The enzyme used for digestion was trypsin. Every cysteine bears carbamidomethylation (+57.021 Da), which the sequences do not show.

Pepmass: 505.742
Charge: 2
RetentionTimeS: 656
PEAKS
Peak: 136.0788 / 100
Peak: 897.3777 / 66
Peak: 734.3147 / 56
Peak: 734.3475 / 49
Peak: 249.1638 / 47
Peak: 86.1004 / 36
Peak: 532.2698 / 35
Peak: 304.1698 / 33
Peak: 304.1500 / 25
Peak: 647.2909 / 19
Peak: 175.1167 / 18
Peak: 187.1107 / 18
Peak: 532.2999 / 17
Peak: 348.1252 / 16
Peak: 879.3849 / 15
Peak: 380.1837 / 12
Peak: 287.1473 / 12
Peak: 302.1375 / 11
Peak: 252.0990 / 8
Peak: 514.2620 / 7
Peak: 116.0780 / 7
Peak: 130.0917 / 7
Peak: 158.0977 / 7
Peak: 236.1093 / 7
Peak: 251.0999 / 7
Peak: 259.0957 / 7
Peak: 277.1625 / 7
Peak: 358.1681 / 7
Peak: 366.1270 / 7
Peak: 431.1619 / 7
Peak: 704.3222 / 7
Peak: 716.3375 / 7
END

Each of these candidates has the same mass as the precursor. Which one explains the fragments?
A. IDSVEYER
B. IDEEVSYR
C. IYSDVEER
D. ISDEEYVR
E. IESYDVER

IYSDVEER, option C.

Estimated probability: 0.99
Matched peaks:
- y1, 175.1167
- y2, 304.1698
- y4, 532.2698
- y5, 647.2909
- y6, 734.3475
- y7, 897.3777
- b2, 277.1625
- y1-NH3, 158.0977
- y4-H2O, 514.2620
- y6-H2O, 716.3375
- y7-H2O, 879.3849
- a2, 249.1638
- internal YS, 251.0999
- internal EE, 259.0957
- internal SDV, 302.1375
- internal YSD, 366.1270